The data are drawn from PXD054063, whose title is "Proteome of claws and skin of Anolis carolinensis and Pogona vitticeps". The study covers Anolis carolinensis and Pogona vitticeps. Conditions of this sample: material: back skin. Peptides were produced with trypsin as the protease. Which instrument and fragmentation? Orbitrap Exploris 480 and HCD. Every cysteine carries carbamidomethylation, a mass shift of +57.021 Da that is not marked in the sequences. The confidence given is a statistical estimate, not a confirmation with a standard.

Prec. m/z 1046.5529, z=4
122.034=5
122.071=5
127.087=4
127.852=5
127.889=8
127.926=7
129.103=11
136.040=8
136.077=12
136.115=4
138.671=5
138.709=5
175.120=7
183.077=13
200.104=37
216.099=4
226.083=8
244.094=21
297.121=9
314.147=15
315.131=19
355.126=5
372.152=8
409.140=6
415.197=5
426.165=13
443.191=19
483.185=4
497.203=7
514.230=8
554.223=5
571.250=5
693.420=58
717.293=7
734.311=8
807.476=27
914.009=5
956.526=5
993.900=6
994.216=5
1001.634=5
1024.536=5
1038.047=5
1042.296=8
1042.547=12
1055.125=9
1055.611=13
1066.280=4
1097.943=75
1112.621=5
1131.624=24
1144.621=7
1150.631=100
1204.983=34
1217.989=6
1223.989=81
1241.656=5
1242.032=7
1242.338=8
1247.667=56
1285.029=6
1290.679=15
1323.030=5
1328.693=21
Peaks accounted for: {"175.120": "y1 +R", "1001.634": "y9", "693.420": "y12++ +LRD", "807.476": "y14++ +LD", "1055.125": "y19++", "1112.621": "y20++ +D", "1097.943": "y30+++", "1131.624": "y31+++ +T", "1150.631": "y32+++ +G", "1204.983": "y33+++ +Y", "1223.989": "y34+++ +G", "1247.667": "y35+++ +A", "1290.679": "y36+++ +E", "1328.693": "y37+++ +N", "200.104": "b2 +AQ", "314.147": "b3 +N", "443.191": "b4 +E", "514.230": "b5 +A", "571.250": "b6 +G", "734.311": "b7 +Y", "183.077": "b2-NH3", "297.121": "b3-NH3", "426.165": "b4-NH3", "497.203": "b5-NH3", "554.223": "b6-NH3", "717.293": "b7-NH3", "415.197": "a4", "1042.296": "prec-NH3++++", "216.099": "int. NE-CO", "226.083": "int. NE-H2O", "244.094": "int. NE", "315.131": "int. NEA", "372.152": "int. QNE", "136.077": "Imm-Y", "1042.547": "prec-NH3++++ isotope"}
Sequence: AQNEAGYGTPSEITVVARDDIVAPDLDLRDLPGLVYLAR
ID confidence: probable
PTMs: none; Calculated mass: 4182.1597 Da; Share of listed intensity explained: 82%; Bond coverage: 14 of 38; Protein: Titin (TTN, A0ABM5EUM0); Species: Pogona vitticeps; Observed mass: 4182.182 Da